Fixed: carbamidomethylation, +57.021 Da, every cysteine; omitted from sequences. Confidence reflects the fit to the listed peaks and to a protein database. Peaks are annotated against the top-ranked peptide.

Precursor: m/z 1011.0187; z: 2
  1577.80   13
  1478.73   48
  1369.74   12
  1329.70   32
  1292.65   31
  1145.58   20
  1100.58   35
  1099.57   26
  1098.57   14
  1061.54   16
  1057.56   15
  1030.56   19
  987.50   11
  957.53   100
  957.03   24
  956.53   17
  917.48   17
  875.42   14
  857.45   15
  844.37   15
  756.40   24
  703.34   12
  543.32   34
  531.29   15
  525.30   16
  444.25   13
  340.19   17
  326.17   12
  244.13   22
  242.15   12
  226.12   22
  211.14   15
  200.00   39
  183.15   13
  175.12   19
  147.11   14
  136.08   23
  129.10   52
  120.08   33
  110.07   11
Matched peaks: 1478.73: y13, 543.32: b5, 120.08: immonium F, 1292.65: y12, 1145.58: y11, 175.12: y1, 1030.56: y10, 917.48: y9, 525.30: b5-H2O, 531.29: y5, 444.25: b4, 1577.80: y14, 703.34: y7
Top hit: VTDKVWFDITIGDEAVGR
How sure: 99%
Next best: none
PTMs: none
Molecular formula: C91H141N23O29
Monoisotopic mass: 2020.0266 Da
Precursor error: -1.8 ppm
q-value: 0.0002
Protein: Peptidyl-prolyl cis-trans isomerase (GEV33_011088, A0A8J6HC67)

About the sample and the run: The sample originates from Tenebrio molitor. Gonad proteins digested to peptides; EASY-nLC 1200 with C18 trap and 15 cm analytical column, 120-min gradient, Q Exactive HF, data-dependent acquisition. Recorded for this sample: material: ovary; time: 1 days post-eclosion. The protease here was trypsin. Measured on Q Exactive HF (HCD).